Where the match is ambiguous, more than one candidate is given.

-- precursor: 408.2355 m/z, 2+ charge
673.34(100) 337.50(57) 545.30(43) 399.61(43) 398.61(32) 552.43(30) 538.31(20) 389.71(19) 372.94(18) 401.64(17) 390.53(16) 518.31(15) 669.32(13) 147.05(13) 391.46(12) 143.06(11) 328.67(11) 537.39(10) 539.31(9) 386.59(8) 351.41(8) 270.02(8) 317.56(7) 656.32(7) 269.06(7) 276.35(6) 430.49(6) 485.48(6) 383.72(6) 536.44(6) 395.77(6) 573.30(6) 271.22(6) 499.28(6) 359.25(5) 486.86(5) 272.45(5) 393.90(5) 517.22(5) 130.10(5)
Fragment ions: 147.05 y1+ +K, 545.30 y5+, 673.34 y6+ +Q, 337.50 y6++, 372.94 y7++ +A, 143.06 b2+ +AA, 499.28 b5+ +QDL, 669.32 b7+ +GI, 130.10 y1-NH3+, 656.32 y6-NH3+, 538.31 b6-H2O+, 399.61 precursor-H2O++, 539.31 b6-H2O+ iso1
Best match: AAQDLGIK
Confidence: 0.99
Elemental formula: C35H62N10O12 | Theoretical neutral mass: 814.4549 Da | Intensity explained: 56% | Bond coverage: 5 of 7 | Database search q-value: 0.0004 | Species: Bemisia tabaci | Residues whose order the peaks leave open: D4-L5, G6-I7

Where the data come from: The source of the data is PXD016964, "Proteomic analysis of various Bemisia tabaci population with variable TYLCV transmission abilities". Species of origin: Bemisia tabaci. The peptides come from proteins digested with trypsin. Mass spectrometer: LTQ Orbitrap Velos. MS2 resolution: low (0.5 m/z tolerance).